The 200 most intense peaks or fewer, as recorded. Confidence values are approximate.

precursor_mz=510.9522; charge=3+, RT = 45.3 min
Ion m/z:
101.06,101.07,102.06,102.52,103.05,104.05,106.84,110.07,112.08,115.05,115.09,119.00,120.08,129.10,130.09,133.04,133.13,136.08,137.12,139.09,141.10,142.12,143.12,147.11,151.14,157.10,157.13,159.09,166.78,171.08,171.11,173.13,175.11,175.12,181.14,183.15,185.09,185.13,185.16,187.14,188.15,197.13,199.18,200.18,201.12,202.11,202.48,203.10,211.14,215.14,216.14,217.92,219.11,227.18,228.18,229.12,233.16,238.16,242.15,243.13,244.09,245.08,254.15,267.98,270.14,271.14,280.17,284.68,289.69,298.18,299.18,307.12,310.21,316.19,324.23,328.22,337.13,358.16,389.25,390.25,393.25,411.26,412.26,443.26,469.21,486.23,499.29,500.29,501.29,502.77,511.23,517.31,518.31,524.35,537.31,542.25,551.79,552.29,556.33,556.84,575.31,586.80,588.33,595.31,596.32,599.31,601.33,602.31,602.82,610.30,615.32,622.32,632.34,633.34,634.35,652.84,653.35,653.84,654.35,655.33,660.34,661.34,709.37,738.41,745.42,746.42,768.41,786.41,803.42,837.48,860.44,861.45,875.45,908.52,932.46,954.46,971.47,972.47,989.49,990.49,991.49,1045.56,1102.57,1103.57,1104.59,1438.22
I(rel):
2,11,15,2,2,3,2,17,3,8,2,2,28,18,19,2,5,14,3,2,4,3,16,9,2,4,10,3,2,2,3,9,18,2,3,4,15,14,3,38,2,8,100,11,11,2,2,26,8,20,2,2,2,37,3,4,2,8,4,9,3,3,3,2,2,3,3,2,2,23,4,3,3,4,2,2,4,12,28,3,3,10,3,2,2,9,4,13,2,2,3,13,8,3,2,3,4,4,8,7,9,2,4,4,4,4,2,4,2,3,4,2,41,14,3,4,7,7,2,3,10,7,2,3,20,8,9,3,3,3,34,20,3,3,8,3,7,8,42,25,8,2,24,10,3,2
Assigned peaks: 389.25 is y3 | 517.31 is y4 | 632.34 is y5 | 745.42 is y6 | 860.44 is y7 | 989.49 is y8 | 1102.57 is y9 | 551.79 is y9(2+) | 602.31 is y10(2+) | 652.84 is y11(2+) | 709.37 is y12(2+) | 227.18 is b2 | 328.22 is b3 | 115.05 is y1-18 | 500.29 is y4-17 | 615.32 is y5-17 | 971.47 is y8-18 | 972.47 is y8-17 | 310.21 is b3-18 | 411.26 is b4-18 | 524.35 is b5-18 | 768.41 is b7-18 | 199.18 is a2 | 175.11 is int. TT-28 | 185.09 is int. TT-18 | 187.14 is int. LT-28 | 197.13 is int. LT-18 | 201.12 is int. DL-28 | 203.10 is int. TT | 215.14 is int. LT | 229.12 is int. DL | 243.13 is int. IE | 244.09 is int. DQ | 245.08 is int. ED | 298.18 is int. LTT-18 | 316.19 is int. LTT | 358.16 is int. IED | 101.07 is imm Q | 102.06 is imm E | 188.15 is int. LT-28 M+1 | 200.18 is a2 M+1 | 216.14 is int. LT M+1 | 228.18 is b2 M+1 | 299.18 is int. LTT-18 M+1 | 390.25 is y3 M+1 | 501.29 is y4-17 M+1 | 518.31 is y4 M+1 | 552.29 is y9(2+) M+1 | 633.34 is y5 M+1 | 653.35 is y11(2+) M+1 | 746.42 is y6 M+1 | 861.45 is y7 M+1 | 990.49 is y8 M+1 | 991.49 is y8 M+2
Ranking:
1. ILTTIEDLDQKKN, 0.99
PTMs: none
Precursor error: +3.1 ppm
Share of listed intensity explained: 63%
Source protein: Structural maintenance of chromosomes protein 2 (SMC2, O95347)
Neutral mass: 1529.835 Da
Order not fixed by the main ion series: K11-N13

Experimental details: Derived from Homo sapiens. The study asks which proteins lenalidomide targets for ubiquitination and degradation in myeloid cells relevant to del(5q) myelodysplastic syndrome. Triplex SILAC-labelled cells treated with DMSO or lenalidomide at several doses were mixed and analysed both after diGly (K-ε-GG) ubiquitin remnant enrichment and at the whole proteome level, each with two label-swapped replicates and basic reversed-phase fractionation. The sample: extract: diGly (K-epsilon-GG) ubiquitin remnant enrichment; method: triplex SILAC (light/medium/heavy), basic reversed-phase fractionation, Q Exactive; silac mix: light DMSO, medium lenalidomide 1 uM, heavy lenalidomide 10 uM; fraction: 7. Acquired with HCD fragmentation.